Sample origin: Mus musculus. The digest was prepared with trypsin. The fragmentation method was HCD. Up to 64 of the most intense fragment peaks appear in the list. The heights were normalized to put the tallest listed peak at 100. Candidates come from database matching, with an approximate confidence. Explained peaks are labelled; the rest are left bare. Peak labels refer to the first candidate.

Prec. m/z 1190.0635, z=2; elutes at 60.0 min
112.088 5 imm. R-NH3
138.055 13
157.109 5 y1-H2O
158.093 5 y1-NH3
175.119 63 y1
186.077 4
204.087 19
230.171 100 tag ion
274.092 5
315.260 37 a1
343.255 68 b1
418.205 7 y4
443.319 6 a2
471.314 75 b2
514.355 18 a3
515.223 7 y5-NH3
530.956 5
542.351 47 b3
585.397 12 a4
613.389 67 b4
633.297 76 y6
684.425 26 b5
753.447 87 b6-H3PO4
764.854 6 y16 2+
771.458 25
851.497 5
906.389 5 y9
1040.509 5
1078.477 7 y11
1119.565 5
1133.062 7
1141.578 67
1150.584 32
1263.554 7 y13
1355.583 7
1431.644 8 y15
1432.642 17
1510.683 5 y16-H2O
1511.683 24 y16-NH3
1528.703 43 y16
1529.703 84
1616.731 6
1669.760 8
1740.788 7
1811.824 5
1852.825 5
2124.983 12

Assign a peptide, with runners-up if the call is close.
  (+229.16)-IQAAAS(+79.97)PPANATAASDTNAGDR, probability 0.99

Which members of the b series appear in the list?
b1, b2, b3, b4 and b5.

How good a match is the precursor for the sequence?
The computed m/z is 1190.0606; the error is therefore +2.4 ppm.

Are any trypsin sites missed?
No site was missed.